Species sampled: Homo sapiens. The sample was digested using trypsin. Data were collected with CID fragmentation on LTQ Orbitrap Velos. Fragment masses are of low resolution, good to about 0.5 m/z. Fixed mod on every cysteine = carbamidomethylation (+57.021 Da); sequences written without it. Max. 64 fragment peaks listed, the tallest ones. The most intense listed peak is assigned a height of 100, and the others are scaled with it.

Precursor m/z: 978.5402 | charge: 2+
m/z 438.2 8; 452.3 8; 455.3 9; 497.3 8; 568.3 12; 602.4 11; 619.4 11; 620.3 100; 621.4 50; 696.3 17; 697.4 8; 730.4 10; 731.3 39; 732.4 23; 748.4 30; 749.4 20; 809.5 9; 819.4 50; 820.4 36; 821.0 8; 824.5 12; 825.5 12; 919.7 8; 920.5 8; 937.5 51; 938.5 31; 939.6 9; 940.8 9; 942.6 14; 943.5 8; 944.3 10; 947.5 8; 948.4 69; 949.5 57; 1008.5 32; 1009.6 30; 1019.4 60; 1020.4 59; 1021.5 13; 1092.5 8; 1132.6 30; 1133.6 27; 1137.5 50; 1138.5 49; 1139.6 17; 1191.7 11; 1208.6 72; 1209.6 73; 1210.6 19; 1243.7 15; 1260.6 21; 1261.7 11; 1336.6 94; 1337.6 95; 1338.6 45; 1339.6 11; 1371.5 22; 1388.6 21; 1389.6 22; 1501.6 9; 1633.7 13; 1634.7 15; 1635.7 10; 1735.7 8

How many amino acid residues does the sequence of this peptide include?
The peptide has 19 residues.

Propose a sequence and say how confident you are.
ALQAAIQQLAEAQPEATAK[Label:2H(4)]
Match probability: 99%

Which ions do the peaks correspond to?
620.3 = y6, 748.4 = y7, 819.4 = y8, 948.4 = y9, 1019.4 = y10, 1132.6 = y11, 1260.6 = y12, 1388.6 = y13, 1501.6 = y14, 455.3 = b5, 568.3 = b6, 696.3 = b7, 824.5 = b8, 937.5 = b9, 1008.5 = b10, 1137.5 = b11, 1208.6 = b12, 1336.6 = b13, 1633.7 = b16, 602.4 = y6-H2O, 730.4 = y7-H2O, 731.3 = y7-NH3, 1243.7 = y12-NH3, 438.2 = b5-NH3, 621.4 = y6 13C, 697.4 = b7 13C, 732.4 = y7-NH3 13C, 938.5 = b9 13C, 1261.7 = y12 13C, 1337.6 = b13 13C, 1389.6 = y13 13C, 1634.7 = b16 13C

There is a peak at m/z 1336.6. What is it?
The annotation at m/z 1336.6 is b13, which stands for the first 13 residues (ALQAAIQQLAEAQ), charge 1+.

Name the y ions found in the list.
y6, y7, y8, y9, y10, y11, y12, y13 and y14.